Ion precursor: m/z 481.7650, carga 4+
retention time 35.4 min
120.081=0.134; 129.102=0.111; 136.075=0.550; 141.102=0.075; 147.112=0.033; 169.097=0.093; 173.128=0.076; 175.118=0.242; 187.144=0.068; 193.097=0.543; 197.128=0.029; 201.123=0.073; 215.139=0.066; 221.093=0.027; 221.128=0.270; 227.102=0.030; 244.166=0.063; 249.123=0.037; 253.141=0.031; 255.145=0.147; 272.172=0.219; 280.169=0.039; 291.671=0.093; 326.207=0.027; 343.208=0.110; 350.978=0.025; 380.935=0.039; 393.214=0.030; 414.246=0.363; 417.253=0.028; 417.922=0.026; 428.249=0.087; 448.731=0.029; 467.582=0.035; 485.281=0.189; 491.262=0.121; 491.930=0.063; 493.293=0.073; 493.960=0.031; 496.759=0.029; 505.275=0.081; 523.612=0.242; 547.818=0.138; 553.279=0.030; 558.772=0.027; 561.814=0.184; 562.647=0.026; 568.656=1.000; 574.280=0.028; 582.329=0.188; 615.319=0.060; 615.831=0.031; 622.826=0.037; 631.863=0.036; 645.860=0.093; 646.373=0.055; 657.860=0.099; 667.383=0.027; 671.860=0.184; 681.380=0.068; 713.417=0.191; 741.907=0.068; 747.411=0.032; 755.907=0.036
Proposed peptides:
* GYPEVERRELLPAAAPR (99%)
Modifications: none
Monoisotopic mass: 1923.0326 Da
Source protein: Ectodysplasin-A (EDA, Q92838)
Identified fragments:
- y15³⁺, 568.656
- immonium Y, 136.075
- a2, 193.097
- y4, 414.246
- y1, 175.118
- y2, 272.172
- y5, 485.281
- y6, 582.329
- b11²⁺, 671.860
- y2-NH3, 255.145
- y3, 343.208
- y6²⁺, 291.671
- internal PA, 169.097
- internal PA-CO, 141.102
- y13³⁺, 493.293
- y12-NH3²⁺, 681.380
- b10²⁺, 615.319
- b13²⁺, 755.907
- internal PE, 227.102
- y11³⁺, 417.253
- b2, 221.093
- b9²⁺, 558.772

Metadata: Sample from Homo sapiens. Proteolysis: trypsin. Ion dissociation was performed by HCD.